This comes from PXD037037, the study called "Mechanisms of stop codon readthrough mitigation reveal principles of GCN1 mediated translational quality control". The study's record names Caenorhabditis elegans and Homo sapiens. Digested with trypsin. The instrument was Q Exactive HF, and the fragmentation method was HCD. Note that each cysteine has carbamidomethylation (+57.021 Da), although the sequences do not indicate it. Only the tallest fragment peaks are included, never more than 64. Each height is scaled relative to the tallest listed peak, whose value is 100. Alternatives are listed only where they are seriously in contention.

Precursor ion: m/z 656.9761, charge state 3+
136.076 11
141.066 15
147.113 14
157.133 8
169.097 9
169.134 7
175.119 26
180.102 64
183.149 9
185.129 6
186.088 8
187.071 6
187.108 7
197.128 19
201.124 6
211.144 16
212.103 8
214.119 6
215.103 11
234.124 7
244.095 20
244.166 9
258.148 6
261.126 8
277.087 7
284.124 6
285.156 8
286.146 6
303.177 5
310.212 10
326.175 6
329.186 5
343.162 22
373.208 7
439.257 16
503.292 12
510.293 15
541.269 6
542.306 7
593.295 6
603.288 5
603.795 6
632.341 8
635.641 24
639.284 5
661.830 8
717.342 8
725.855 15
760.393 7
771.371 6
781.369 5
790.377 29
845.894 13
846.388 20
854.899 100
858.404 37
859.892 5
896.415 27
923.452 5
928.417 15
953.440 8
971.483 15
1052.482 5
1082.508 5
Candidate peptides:
1. LM[+15.9949]EEQNREYQESLQR - 0.99
Mods: oxidation on M2 | Chemical formula: C80H129N25O31S | Monoisotopic mass: 1967.9007 Da | Precursor error: +2.9 ppm | Intensity explained: 45% | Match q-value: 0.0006 | From protein: UBX domain-containing protein (CELE_H40L08.1, O45628) | Location: 282-296 | Organism: Caenorhabditis elegans | Measured neutral mass: 1967.906 Da | Stretches of unproven order: N6-E8, S12-L13
Assigned peaks:
ion	m/z
imm. Y	136.076
y1	175.119
b2-CH4SO	197.128
b2	261.126
y2-NH3	286.146
y2	303.177
y4	503.292
y5	632.341
p-CH4SO 3+	635.641
y10 2+	661.830
y11-NH3 2+	717.342
y11 2+	725.855
y6	760.393
y12-H2O 2+	781.369
y12 2+	790.377
y13-H2O 2+	845.894
y13-NH3 2+	846.388
y13 2+	854.899
y14-CH4SO 2+	896.415
y7	923.452
y14 2+	928.417